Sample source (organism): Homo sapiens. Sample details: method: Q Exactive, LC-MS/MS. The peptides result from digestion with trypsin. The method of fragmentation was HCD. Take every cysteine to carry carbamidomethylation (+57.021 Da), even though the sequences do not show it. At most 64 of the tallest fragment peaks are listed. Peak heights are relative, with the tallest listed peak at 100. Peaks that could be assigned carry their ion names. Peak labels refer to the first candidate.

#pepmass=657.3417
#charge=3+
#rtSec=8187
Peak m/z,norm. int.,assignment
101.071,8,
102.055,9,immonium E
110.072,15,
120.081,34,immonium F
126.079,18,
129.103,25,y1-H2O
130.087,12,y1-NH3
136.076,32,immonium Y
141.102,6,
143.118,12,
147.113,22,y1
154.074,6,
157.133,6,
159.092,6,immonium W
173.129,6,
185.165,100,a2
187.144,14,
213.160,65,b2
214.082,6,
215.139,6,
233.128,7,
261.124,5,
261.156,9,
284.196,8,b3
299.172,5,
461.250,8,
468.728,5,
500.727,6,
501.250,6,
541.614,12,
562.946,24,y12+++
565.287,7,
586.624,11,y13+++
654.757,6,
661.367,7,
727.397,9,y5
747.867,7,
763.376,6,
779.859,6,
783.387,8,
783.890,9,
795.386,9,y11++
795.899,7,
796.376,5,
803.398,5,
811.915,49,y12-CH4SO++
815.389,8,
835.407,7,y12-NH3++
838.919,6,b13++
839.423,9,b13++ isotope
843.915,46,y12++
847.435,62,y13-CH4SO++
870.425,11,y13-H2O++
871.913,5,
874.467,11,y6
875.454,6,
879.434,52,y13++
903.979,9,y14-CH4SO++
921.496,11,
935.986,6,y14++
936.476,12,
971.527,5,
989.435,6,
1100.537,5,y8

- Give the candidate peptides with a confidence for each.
  VIAPWRM(+15.99)PEFYNRFK
Estimated confidence: 99%
Close rivals: n/a